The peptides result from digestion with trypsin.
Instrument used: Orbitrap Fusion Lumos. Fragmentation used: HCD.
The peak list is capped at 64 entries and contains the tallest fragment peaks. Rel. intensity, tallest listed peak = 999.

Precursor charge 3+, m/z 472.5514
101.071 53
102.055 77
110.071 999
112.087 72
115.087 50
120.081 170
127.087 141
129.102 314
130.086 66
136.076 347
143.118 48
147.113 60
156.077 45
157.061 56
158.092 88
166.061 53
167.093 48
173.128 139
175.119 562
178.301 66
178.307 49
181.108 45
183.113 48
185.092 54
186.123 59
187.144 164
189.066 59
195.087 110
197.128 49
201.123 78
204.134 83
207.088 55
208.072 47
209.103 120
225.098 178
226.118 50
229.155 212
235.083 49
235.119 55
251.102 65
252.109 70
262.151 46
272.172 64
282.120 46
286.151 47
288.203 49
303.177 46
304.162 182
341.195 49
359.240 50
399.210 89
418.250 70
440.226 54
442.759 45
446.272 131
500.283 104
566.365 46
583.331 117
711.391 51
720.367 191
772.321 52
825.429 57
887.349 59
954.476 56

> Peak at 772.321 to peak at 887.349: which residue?
The observed gap, 115.028, agrees with the residue mass of aspartate (D), 115.027.

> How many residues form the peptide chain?
It has 12 residues.

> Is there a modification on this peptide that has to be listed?
None to report.

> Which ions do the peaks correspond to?
110.071 → immonium H
175.119 → y1
173.128 → a2
399.210 → y3
158.092 → y1-NH3
201.123 → b2
102.055 → immonium E
112.087 → immonium R-NH3
887.349 → y7
772.321 → y6
183.113 → b2-H2O
262.151 → y2

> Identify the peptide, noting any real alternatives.
VTINTDEEDHSR - very high, 99%

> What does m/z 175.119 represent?
The identity of the m/z 175.119 peak is y1: the last residue (R), charge 1+.

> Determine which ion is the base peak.
m/z 110.071 = immonium H; the immonium ion of histidine.

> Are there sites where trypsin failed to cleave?
Missed cleavages: none.